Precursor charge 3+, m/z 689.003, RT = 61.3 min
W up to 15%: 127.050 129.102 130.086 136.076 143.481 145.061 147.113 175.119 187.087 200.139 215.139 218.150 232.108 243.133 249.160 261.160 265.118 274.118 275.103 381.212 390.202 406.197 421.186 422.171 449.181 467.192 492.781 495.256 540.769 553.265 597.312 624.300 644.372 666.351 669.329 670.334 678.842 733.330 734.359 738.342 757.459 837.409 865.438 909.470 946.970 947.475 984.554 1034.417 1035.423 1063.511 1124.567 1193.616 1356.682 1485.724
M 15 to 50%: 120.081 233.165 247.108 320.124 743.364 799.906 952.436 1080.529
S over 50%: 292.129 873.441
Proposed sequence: D[Carbamidomethyl]FFIEYLKDVNENYAK
Certainty: moderate
Alternatives: [Carbamidomethyl]-DFFIEYLKDVNENYAK - very weak
The fragments leave the site open.
Source protein: Zinc finger protein sdc-3 (sdc-3, P34706)
Organism: Caenorhabditis elegans
Annotation (first sequence):
m/z 120.081: imm F
m/z 129.102: y1-H2O
m/z 130.086: y1-NH3
m/z 136.076: imm Y
m/z 145.061: a1
m/z 147.113: y1
m/z 200.139: y2-H2O
m/z 215.139: int. IE-CO
m/z 218.150: y2
m/z 233.165: int. FI-CO
m/z 243.133: int. IE
m/z 261.160: int. FI
m/z 292.129: a2
m/z 320.124: b2
m/z 381.212: y3
m/z 390.202: int. FIE
m/z 406.197: int. IEY
m/z 449.181: b3-H2O
m/z 467.192: b3
m/z 495.256: y4
m/z 540.769: y9²⁺
m/z 553.265: int. FIEY
m/z 597.312: y10²⁺
m/z 624.300: y5
m/z 670.334: y11-NH3²⁺
m/z 678.842: y11²⁺
m/z 734.359: y12-H2O²⁺
m/z 738.342: y6
m/z 743.364: y12²⁺
m/z 799.906: y13²⁺
m/z 837.409: y7
m/z 873.441: y14²⁺
m/z 946.970: y15²⁺
m/z 947.475: y15²⁺ isotope
m/z 952.436: y8
m/z 1063.511: y9-NH3
m/z 1080.529: y9
m/z 1193.616: y10
m/z 1356.682: y11
m/z 1485.724: y12

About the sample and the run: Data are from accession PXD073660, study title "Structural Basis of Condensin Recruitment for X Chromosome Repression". The sample was taken from Caenorhabditis elegans. Sample conditions: treatment: BS3 cross-linking; dose: 0.5 mM BS3; extract: in-gel trypsin digest of cross-linked bands. Proteins were digested with trypsin. The instrument in this experiment was Orbitrap Ascend.